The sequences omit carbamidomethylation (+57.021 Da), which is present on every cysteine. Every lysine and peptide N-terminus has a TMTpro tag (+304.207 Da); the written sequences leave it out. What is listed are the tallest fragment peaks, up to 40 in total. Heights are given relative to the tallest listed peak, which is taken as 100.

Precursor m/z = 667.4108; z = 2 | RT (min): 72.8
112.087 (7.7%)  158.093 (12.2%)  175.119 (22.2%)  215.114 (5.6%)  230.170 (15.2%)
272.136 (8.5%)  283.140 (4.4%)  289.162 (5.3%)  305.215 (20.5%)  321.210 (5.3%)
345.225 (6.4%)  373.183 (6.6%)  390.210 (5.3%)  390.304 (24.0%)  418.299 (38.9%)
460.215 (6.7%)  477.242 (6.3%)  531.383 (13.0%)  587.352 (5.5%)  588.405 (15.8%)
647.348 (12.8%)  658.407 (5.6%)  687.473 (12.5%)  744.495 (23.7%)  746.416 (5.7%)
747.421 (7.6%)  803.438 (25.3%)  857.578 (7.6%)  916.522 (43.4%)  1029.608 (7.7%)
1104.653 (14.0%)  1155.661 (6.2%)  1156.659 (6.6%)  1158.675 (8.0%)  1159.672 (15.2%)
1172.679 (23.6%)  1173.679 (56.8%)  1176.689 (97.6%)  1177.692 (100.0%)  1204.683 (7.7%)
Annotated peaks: 175.119 = y1 +R | 289.162 = y3 +GG | 390.210 = y4 +T | 477.242 = y5 +S | 647.348 = y7 +GI | 746.416 = y8 +V | 803.438 = y9 +G | 916.522 = y10 +L | 418.299 = b1 +I | 531.383 = b2 +L | 588.405 = b3 +G | 687.473 = b4 +V | 744.495 = b5 +G | 857.578 = b6 +I | 158.093 = y1-NH3 | 215.114 = y2-NH3 | 272.136 = y3-NH3 | 373.183 = y4-NH3 | 460.215 = y5-NH3 | 390.304 = a1 | 658.407 = precursor-H2O^2 | 112.087 = imm R-NH3 | 305.215 = tag ion
Assignment: ILGVGISTGGR
Chance of being right: 99%
Elemental formula: C52[13C]7H105N15[15N]2O17
Share of listed intensity explained: 46%
Bond coverage: 9 of 10
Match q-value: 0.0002
Taxon: Homo sapiens
Precursor neutral mass: 1332.807 Da
Order taken from the database: none

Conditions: Host proteins cross-linked to influenza A haemagglutinin were knocked down by siRNA in A549 cells, and the effect on the host proteome and on haemagglutinin glycosylation after infection was measured. Full proteome and glycopeptide-enriched samples were TMT-labelled, pooled and pre-fractionated before LC-MS/MS; these runs are full-proteome fractions of one TMT set. Conditions of this sample: organism: Homo sapiens; influenza A virus; strain: A549; material: cells; fraction: F14. The protease used was trypsin. The peptide ions were fragmented by HCD.